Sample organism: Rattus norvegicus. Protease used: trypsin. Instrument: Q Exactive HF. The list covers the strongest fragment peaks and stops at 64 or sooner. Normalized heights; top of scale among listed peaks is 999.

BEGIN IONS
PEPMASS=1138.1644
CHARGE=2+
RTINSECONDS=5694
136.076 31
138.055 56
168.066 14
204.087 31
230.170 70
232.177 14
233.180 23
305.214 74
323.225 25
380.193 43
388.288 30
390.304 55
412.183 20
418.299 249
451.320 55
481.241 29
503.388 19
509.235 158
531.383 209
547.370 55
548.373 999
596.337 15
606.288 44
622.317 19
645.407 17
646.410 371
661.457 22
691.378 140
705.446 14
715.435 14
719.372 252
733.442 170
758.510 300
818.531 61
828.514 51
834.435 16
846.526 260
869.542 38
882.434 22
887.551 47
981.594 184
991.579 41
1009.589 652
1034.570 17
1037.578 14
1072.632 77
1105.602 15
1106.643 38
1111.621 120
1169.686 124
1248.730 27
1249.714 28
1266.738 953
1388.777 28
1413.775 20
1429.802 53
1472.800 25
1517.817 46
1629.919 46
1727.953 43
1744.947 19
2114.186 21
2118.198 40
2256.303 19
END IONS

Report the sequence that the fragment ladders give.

Precursor (2+) at m/z 1138.1644: neutral mass 2274.314 Da.

The y series is read from the C-terminus and starts from water plus a proton (19.018):
y1 451.320: +432.302 = K(+304.21)
y2 548.373: +97.053 = P
y3 661.457: +113.084 = L/I
y4 758.510: +97.053 = P
y5 887.551: +129.041 = E
y7 1072.632: +185.081 = tentatively A + N, or G + Q, order unknown
y8 1169.686: +97.054 = P
y9 1266.738: +97.052 = P
y10 1429.802: +163.064 = Y
y12 1629.919: +200.117 = tentatively L/I + S, or T + V, order unknown
y13 1744.947: +115.028 = a mass that would fit D
From the final y ion to the whole peptide (MH+): 530.37 = a mass that would fit L/I + L/I, after taking off the terminal +304.21

For the b series, read from the N-terminus and start from a proton (1.007):
b1 418.299: +417.292 = L/I with the terminal +304.21
b2 531.383: +113.084 = L/I
b3 646.410: +115.027 = a mass that would fit D
b4 733.442: +87.032 = S
b5 846.526: +113.084 = L/I
b6 1009.589: +163.063 = Y
b7 1106.643: +97.054 = P
b? 1388.777: +282.134 = a stretch that the mass alone does not identify
b? 1517.817: +129.040 = E
b? 1727.953: +210.136 = tentatively L/I + P, order unknown
The last b ion falls 529.36 short of MH+ minus water, which corresponds to tentatively K(+304.21) + P, order unknown

What the steps support is [+304.2071]-LL[115.027 Da]SLYPP[185.081 Da]EPLPK[+304.2071]; they leave the rest open. Mass does not tell L from I, so L stands for either.

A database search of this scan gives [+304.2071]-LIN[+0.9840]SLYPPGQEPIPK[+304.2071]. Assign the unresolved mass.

The gap of 115.027 is N[+0.9840], calculated 115.027.
The gap of 185.081 is GQ, calculated 185.080.
Whole peptide: calculated 2274.312 Da, measured 2274.314.

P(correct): 0.99
Interpreted peaks:
- imm Y, 136.076
- tag ion, 305.214
- PPGQ internal, 380.193
- a1, 390.304
- PGQE internal, 412.183
- b1, 418.299
- y1, 451.320
- a2, 503.388
- PPGQE internal, 509.235
- b2, 531.383
- y2, 548.373
- PPGQEP internal, 606.288
- PGQEPI internal, 622.317
- b3, 646.410
- y3, 661.457
- a4, 705.446
- b4-H2O, 715.435
- b4, 733.442
- y4, 758.510
- a5, 818.531
- b5-H2O, 828.514
- b5, 846.526
- y5-H2O, 869.542
- y5, 887.551
- a6, 981.594
- b6-H2O, 991.579
- b6, 1009.589
- y7, 1072.632
- b7, 1106.643
- y8, 1169.686
- y9-H2O, 1248.730
- y9-NH3, 1249.714
- y9, 1266.738
- b10, 1388.777
- y10, 1429.802
- b11, 1517.817
- y12, 1629.919
- b13, 1727.953
- y13, 1744.947